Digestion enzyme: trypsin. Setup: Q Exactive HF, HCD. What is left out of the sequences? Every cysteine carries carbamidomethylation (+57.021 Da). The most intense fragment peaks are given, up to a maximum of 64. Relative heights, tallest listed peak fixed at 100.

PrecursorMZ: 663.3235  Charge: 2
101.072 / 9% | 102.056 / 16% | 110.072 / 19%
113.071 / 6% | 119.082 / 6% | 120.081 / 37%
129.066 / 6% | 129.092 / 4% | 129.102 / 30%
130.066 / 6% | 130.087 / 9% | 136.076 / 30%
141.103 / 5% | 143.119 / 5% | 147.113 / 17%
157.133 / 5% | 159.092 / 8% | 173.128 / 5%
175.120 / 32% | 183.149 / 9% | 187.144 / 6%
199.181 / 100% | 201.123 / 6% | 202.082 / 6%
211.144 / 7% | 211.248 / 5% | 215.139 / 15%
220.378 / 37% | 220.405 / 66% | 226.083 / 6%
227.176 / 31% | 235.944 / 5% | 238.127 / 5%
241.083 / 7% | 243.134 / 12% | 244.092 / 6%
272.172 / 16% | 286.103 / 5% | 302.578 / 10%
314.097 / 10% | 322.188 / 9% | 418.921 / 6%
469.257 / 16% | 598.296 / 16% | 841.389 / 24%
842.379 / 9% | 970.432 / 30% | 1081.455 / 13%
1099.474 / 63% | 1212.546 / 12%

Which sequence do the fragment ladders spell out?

Precursor (2+) at m/z 663.3235: neutral mass 1324.632 Da.

Beginning at water plus a proton (19.018), read the y ions from the C-terminus:
y1 175.120: +156.102 = R
y2 322.188: +147.068 = F
y3 469.257: +147.069 = F
y4 598.296: +129.039 = E
y6 841.389: +243.093 = a gap that may be D + Q, or E + N, or G + W (this step gives no order)
y7 970.432: +129.043 = E
y8 1099.474: +129.042 = E
y9 1212.546: +113.072 = L/I
Remaining mass between the last y ion and MH+: 113.09 = L/I

That gives LLEE<gap 243.093>EFFR; these steps do not settle the rest. Any L could be I.

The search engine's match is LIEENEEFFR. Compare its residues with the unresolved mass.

243.093: NE, 243.086 by calculation
Total: 1324.630 Da calculated, 1324.632 Da from the precursor.

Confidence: almost certain
Marked peaks: 175.120 y1 | 322.188 y2 | 469.257 y3 | 598.296 y4 | 841.389 y6 | 970.432 y7 | 1099.474 y8 | 1212.546 y9 | 227.176 b2 | 1081.455 y8-H2O | 199.181 a2 | 215.139 int IE-CO | 226.083 int EN-H2O | 243.134 int IE | 244.092 int EN | 102.056 imm(E) | 120.081 imm(F)